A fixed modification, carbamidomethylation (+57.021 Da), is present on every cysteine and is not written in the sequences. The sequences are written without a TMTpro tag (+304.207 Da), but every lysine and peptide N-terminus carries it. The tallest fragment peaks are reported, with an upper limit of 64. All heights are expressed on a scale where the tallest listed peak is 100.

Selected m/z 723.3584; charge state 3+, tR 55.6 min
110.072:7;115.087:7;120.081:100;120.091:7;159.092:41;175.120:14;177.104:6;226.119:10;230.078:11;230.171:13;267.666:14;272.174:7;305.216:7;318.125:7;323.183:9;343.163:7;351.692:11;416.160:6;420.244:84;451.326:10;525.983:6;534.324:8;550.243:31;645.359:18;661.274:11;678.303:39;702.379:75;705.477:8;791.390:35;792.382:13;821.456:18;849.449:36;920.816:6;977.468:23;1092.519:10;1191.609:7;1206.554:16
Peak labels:
mz,ion
175.12,y1
550.24,y4
678.30,y5
791.39,y6
977.47,y7
1206.55,y9
420.24,b1
645.36,b3
702.38,b4
849.45,b5
1191.61,b8
318.13,y2-NH3
661.27,y5-NH3
821.46,a5
226.12,int PQ
230.08,int ND
343.16,int IND
416.16,int NDW
120.08,imm F
159.09,imm W
305.22,whole tag
Likeliest peptide: DPQGFINDWLQSQCR
Posterior probability: 0.99
Modifications: only the fixed ones
Chemical formula: C88[13C]7H143N25[15N]2O29S
Calculated mass: 2167.0441 Da
Intensity explained: 81%
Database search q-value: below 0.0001
Species: Mus musculus

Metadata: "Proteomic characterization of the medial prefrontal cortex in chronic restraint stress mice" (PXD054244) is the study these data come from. Source species: Mus musculus. Peptides were produced with trypsin as the protease. Source instrument: Orbitrap Fusion Lumos.